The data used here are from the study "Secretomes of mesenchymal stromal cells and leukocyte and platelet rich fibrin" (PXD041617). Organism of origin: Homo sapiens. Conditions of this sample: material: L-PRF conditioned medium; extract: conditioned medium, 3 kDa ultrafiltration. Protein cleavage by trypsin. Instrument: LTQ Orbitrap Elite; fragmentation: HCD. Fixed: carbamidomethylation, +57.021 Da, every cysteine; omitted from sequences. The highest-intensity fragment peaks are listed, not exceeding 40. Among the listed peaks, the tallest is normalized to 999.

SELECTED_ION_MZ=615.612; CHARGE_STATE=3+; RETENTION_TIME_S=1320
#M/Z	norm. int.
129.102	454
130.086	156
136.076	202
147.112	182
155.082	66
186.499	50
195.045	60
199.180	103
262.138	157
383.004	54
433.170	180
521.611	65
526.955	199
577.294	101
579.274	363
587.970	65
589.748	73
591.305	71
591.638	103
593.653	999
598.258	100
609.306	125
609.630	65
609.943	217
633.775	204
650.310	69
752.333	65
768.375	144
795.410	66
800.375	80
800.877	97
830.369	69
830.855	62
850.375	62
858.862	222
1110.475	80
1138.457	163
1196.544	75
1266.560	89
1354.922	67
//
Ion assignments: 147.112 [y1]; 262.138 [y2]; 579.274 [y5]; 650.310 [y6]; 858.862 [y15(2+)]; 598.258 [b10(2+)]; 633.775 [b11(2+)]; 129.102 [y1-18]; 130.086 [y1-17]; 1110.475 [y10-17]; 589.748 [b10-17(2+)]; 433.170 [int(PGYD)]; 136.076 [immonium Y]
Best hit: KGSCERDAQYAPGYDK (0.90)
Modified residues: only the fixed ones
Formula: C77H117N23O28S
Cleavages seen: 5 of 15
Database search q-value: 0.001
Source protein: Complement factor B (CFB, P00751)
Species: Homo sapiens
Residues whose order the peaks leave open: G2-Y10, P12-Y14